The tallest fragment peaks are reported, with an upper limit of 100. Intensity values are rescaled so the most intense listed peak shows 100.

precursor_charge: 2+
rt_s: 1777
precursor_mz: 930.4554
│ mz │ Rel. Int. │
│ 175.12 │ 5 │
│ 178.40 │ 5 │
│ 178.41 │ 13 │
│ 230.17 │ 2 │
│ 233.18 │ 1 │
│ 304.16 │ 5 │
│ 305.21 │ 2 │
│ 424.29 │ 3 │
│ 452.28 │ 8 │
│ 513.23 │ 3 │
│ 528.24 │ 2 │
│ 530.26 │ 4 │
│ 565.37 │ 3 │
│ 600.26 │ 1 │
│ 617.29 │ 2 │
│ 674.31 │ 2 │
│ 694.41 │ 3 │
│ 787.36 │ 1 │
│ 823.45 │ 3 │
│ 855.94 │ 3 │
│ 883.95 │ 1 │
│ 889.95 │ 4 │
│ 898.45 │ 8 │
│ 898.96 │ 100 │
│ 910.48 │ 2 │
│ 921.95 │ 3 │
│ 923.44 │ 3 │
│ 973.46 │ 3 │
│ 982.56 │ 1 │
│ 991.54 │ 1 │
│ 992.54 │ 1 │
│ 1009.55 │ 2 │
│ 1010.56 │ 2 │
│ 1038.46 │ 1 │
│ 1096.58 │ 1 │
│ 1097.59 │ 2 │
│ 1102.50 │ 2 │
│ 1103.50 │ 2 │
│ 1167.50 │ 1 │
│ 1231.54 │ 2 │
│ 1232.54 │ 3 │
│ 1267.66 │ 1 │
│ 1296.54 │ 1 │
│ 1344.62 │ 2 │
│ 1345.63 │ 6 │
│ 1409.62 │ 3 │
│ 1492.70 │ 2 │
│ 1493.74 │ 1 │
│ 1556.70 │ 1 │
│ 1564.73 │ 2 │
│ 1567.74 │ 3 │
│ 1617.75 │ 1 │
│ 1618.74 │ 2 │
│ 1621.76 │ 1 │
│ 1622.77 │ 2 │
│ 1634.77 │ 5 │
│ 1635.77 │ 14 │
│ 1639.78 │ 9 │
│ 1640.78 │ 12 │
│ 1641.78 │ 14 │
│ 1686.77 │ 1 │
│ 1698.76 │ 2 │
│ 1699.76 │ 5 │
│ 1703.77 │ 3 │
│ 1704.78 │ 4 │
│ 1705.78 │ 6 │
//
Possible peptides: {"[TMTpro]-FLEESVSM[Oxidation]SPEER": "high, 99%"}
Calculated mass: 1858.8943 Da; Precursor error: +1.0 ppm; Explained intensity: 23%; Bond coverage: 11 of 12; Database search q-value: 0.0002; Source protein: Ubiquitin carboxyl-terminal hydrolase isozyme L3 (UCHL3, P15374); Location: 122-134; Protein's organism: Homo sapiens; Order not fixed by the main ion series: P10-E11
Fragment ions:
m/z 175.12: y1+
m/z 304.16: y2+
m/z 305.21: tag ion
m/z 424.29: a1+
m/z 452.28: b1+
m/z 513.23: y4-NH3+
m/z 530.26: y4+
m/z 565.37: b2+
m/z 600.26: y5-NH3+
m/z 617.29: y5+
m/z 694.41: b3+
m/z 787.36: y7-CH4SO+
m/z 823.45: b4+
m/z 898.45: p-CH4SO++
m/z 910.48: b5+
m/z 973.46: y9-CH4SO+
m/z 991.54: b6-H2O+
m/z 992.54: b6-H2O+ isotope
m/z 1009.55: b6+
m/z 1010.56: b6+ isotope
m/z 1096.58: b7+
m/z 1097.59: b7+ isotope
m/z 1102.50: y10-CH4SO+
m/z 1103.50: y10-CH4SO+ isotope
m/z 1231.54: y11-CH4SO+
m/z 1344.62: y12-CH4SO+

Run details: Derived from Homo sapiens. The sample: strain: HCT116; material: cell lysate; extract: soluble fraction after 48-58 °C heat gradient; multiplexed treatments: water control, O-acetyl-ADP-ribose, ADP-ribose, nicotinamide, NAD, AMP (1 mM each). Digested with trypsin. Precursors were fragmented using HCD; instrument: Orbitrap Fusion Lumos.